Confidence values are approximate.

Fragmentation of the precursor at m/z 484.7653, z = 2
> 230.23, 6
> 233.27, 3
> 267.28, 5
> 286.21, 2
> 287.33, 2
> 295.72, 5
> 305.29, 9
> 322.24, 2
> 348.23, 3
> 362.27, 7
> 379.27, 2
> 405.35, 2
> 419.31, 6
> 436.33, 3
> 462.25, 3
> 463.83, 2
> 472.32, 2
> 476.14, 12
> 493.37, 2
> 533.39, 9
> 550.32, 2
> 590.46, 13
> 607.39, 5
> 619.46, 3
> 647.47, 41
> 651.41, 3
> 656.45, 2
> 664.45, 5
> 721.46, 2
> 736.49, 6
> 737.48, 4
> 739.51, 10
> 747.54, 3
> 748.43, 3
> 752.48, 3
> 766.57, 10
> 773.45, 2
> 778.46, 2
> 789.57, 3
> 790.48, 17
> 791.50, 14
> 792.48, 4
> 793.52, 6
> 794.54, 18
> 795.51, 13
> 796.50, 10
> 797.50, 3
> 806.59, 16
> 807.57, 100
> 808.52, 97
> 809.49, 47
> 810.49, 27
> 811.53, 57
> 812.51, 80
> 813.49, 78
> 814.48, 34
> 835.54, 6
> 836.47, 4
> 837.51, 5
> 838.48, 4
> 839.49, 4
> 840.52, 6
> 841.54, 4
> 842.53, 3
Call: [+304.2071]-GGGGGGFR - 90%
Mods: a TMTpro tag on the N-terminus
Backbone bonds with an ion: 7 of 7
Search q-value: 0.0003
Residues the ladder does not order: none
Assigned peaks:
> 230.23, 6 <unassigned>
> 233.27, 3 <unassigned>
> 267.28, 5 <unassigned>
> 286.21, 2 <unassigned>
> 287.33, 2 <unassigned>
> 295.72, 5 <unassigned>
> 305.29, 9 <y2-NH3+>
> 322.24, 2 <y2+>
> 348.23, 3 <unassigned>
> 362.27, 7 <unassigned>
> 379.27, 2 <y3+>
> 405.35, 2 <unassigned>
> 419.31, 6 <unassigned>
> 436.33, 3 <y4+>
> 462.25, 3 <unassigned>
> 463.83, 2 <unassigned>
> 472.32, 2 <unassigned>
> 476.14, 12 <prec-H2O++>
> 493.37, 2 <y5+>
> 533.39, 9 <b4+>
> 550.32, 2 <y6+>
> 590.46, 13 <b5+>
> 607.39, 5 <y7+>
> 619.46, 3 <a6+>
> 647.47, 41 <b6+>
> 651.41, 3 <unassigned>
> 656.45, 2 <unassigned>
> 664.45, 5 <unassigned>
> 721.46, 2 <unassigned>
> 736.49, 6 <unassigned>
> 737.48, 4 <unassigned>
> 739.51, 10 <unassigned>
> 747.54, 3 <unassigned>
> 748.43, 3 <unassigned>
> 752.48, 3 <unassigned>
> 766.57, 10 <unassigned>
> 773.45, 2 <unassigned>
> 778.46, 2 <unassigned>
> 789.57, 3 <unassigned>
> 790.48, 17 <unassigned>
> 791.50, 14 <unassigned>
> 792.48, 4 <unassigned>
> 793.52, 6 <unassigned>
> 794.54, 18 <b7+>
> 795.51, 13 <unassigned>
> 796.50, 10 <unassigned>
> 797.50, 3 <unassigned>
> 806.59, 16 <unassigned>
> 807.57, 100 <unassigned>
> 808.52, 97 <unassigned>
> 809.49, 47 <unassigned>
> 810.49, 27 <unassigned>
> 811.53, 57 <unassigned>
> 812.51, 80 <unassigned>
> 813.49, 78 <unassigned>
> 814.48, 34 <unassigned>
> 835.54, 6 <unassigned>
> 836.47, 4 <unassigned>
> 837.51, 5 <unassigned>
> 838.48, 4 <unassigned>
> 839.49, 4 <unassigned>
> 840.52, 6 <unassigned>
> 841.54, 4 <unassigned>
> 842.53, 3 <unassigned>

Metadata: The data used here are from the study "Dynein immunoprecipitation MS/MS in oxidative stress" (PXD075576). The sample comes from Homo sapiens. Digestion of the proteins employed trypsin. How were the spectra acquired? On Orbitrap Eclipse, using HCD. Fragment m/z values are accurate only to about 0.5.